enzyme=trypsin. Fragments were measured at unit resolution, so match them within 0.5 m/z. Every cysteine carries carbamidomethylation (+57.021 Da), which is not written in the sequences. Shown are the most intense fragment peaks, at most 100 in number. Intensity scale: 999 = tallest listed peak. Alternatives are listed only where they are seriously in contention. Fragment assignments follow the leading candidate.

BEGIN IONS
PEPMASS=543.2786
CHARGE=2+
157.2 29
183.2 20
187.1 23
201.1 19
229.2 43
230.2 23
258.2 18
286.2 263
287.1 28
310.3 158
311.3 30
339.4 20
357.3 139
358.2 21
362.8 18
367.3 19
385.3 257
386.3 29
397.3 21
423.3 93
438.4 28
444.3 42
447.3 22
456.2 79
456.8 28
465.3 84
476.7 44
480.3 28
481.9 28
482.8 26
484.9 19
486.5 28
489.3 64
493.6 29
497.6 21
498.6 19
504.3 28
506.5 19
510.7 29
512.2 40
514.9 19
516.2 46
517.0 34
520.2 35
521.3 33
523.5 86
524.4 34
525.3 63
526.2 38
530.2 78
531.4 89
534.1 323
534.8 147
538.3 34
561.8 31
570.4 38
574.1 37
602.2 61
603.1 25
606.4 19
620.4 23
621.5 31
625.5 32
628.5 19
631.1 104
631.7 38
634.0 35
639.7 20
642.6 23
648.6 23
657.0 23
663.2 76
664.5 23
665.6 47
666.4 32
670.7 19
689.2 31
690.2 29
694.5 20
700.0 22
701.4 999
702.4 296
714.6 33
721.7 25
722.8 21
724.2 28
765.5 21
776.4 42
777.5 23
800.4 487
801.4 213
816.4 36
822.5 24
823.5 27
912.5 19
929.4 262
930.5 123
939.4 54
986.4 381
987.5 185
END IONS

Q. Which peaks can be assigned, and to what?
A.
mz,ion
310.3,y2 +YK
423.3,y3 +I
538.3,y4 +D
701.4,y5 +Y
800.4,y6 +V
929.4,y7 +E
465.3,y7^2+
986.4,y8 +G
157.2,b2 +VG
286.2,b3 +E
385.3,b4 +V
776.4,b7 +YDI
939.4,b8 +Y
530.2,b5-H2O
357.3,a4
534.1,prec-H2O^2+
386.3,b4 iso1
702.4,y5 iso1
777.5,b7 iso1
801.4,y6 iso1
930.5,y7 iso1
987.5,y8 iso1

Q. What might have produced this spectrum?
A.
* VGEVYDIYK (near certain, 99%)

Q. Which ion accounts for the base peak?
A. You are looking at y5 at m/z 701.4, which corresponds to the last 5 residues (YDIYK), charge 1+.

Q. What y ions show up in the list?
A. y2, y3, y4, y5, y6, y7 and y8.

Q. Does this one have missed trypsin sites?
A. Zero.